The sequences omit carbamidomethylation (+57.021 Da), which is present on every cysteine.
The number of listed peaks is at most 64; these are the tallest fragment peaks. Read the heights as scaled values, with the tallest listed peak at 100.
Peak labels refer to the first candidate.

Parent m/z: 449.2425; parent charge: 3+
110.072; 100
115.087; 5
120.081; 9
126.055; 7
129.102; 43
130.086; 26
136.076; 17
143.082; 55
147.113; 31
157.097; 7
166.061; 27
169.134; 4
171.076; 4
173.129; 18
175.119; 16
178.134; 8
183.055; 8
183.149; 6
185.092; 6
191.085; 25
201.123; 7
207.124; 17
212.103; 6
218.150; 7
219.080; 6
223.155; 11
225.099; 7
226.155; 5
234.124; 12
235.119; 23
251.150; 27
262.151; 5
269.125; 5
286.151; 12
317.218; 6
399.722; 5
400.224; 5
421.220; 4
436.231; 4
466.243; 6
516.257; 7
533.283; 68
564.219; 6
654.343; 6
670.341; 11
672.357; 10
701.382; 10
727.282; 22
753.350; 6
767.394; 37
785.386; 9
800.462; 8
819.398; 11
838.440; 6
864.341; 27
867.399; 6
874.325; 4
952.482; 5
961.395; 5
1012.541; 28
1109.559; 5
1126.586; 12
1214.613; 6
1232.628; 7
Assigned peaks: y1 +R (175.119); y3 +NF (436.231); y4 +P (533.283); y5 +H (670.341); y6 +P (767.394); y10 (1232.628); b2 +LH (251.150); y4-NH3 (516.257); y10-H2O (1214.613); a2 (223.155); HSLQ internal (466.243); imm(H) (110.072); imm(F) (120.081)
ID: LHSLQPHPNFR 0.99
Formula: C61H92N20O15
Theoretical neutral mass: 1344.7051 Da
Precursor error: +0.4 ppm
Cleavages seen: 7 of 10
Observed mass: 1344.706 Da
Order not shown by the fragments: S3-Q5, N9-F10

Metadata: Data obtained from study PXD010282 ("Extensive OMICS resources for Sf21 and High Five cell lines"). The study's record names Spodoptera frugiperda and Trichoplusia ni. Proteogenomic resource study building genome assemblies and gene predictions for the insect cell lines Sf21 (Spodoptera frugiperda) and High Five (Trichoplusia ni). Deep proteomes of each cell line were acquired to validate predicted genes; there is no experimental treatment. Recorded for this sample: strain: Sf21; material: cells; extract: tryptic peptides, high pH reversed-phase prefractionated; method: MaxQuant Andromeda peak list, HCD FTMS. The digest was prepared with trypsin. Fragments with a clear isotope pattern were recalculated as singly charged ions.